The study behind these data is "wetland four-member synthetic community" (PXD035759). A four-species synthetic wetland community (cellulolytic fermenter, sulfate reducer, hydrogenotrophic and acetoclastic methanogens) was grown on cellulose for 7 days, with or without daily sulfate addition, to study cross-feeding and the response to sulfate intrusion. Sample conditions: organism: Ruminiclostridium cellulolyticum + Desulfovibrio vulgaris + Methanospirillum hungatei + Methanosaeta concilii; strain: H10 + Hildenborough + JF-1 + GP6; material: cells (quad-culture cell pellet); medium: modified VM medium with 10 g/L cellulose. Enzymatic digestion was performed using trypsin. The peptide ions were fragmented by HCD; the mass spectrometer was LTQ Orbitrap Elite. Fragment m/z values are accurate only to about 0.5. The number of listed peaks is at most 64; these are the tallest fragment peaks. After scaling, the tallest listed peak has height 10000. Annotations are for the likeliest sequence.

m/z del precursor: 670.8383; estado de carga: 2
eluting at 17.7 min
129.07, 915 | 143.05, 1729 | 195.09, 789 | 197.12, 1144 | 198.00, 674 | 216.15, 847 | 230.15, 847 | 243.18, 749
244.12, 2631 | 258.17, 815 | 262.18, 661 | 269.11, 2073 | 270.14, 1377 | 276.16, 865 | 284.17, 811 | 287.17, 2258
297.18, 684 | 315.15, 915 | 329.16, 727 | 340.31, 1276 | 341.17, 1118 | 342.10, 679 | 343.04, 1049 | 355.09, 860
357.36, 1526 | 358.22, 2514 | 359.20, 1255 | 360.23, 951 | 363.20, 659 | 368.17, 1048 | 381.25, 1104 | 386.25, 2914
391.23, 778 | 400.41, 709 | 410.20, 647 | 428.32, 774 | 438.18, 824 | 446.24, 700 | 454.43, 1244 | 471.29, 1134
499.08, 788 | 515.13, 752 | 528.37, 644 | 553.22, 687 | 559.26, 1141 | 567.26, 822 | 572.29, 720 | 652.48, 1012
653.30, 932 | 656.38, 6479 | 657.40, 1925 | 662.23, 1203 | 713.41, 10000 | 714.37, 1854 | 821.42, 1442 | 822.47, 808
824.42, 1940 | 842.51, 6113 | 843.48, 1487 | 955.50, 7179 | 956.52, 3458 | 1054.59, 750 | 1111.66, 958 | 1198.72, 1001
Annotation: y1-H2O (129.07) | b2 (143.05) | b3 (230.15) | y2-H2O (258.17) | b4-H2O (269.11) | y2 (276.16) | b4 (287.17) | y7^2 (357.36) | a5 (358.22) | b5-H2O (368.17) | b5 (386.25) | y3 (391.23) | a6 (471.29) | y5 (559.26) | y6 (656.38) | y6+i (657.40) | y7 (713.41) | y7+i (714.37) | y8-H2O (824.42) | y8 (842.51) | y8+i (843.48) | y9 (955.50) | y9+i (956.52) | y10 (1054.59) | y11 (1111.66) | y12 (1198.72)
Candidate sequences:
* AASGVLEGPPADEK 0.99
Modified residues: none | Mass error: +0.1 ppm | Bond coverage: 10 of 13 | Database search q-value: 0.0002 | Residues the ladder does not order: P10-A11, E13-K14